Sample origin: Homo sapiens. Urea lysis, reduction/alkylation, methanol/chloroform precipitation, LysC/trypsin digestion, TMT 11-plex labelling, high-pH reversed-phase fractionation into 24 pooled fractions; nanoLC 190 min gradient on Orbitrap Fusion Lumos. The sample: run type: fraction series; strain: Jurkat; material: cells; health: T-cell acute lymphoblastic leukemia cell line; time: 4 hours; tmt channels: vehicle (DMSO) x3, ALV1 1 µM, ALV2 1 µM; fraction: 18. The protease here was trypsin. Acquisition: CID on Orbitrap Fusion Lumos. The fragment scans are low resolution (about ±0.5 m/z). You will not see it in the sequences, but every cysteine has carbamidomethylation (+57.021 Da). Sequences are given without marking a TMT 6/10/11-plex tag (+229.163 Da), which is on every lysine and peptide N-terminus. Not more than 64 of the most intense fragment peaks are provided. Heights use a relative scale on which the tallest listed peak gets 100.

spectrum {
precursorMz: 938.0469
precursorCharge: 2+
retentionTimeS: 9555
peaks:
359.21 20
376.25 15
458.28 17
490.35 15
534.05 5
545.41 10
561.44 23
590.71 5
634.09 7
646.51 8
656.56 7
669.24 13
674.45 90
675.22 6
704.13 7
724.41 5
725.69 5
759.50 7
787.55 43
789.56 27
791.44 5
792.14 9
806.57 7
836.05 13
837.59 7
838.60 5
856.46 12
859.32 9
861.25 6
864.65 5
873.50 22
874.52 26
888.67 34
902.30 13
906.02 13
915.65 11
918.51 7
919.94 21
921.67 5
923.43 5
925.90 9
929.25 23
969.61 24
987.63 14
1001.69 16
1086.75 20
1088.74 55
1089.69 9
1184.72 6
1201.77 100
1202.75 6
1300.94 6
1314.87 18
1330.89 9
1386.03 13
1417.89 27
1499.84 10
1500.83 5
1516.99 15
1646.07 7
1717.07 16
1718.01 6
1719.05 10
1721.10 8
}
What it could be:
1) EVSEISIVDIANK	secure, 99%
PTMs: only the fixed ones; Formula: C77[13C]8H145N17[15N]2O27; Monoisotopic mass: 1874.0766 Da; Backbone bonds with an ion: 11 of 12; Organism: Homo sapiens; Residues whose order the peaks leave open: D9-I10
Peak annotations: b1 at 359.21, y1 at 376.25, b2 at 458.28, y2 at 490.35, b3 at 545.41, y3 at 561.44, a4 at 646.51, b4 or y4 at 674.45, a5 at 759.50, b5 at 787.55, y5 at 789.56, b6-H2O at 856.46, b6 at 874.52, y6 at 888.67, prec-H2O 2+ at 929.25, b7-H2O at 969.61, b7 at 987.63, y7 at 1001.69, b8 at 1086.75, y8 at 1088.74, y8 isotope at 1089.69, y9 at 1201.77, y9 isotope at 1202.75, b10 at 1314.87, y10 at 1330.89, y11 at 1417.89, b12 at 1499.84, b12 isotope at 1500.83, y12 at 1516.99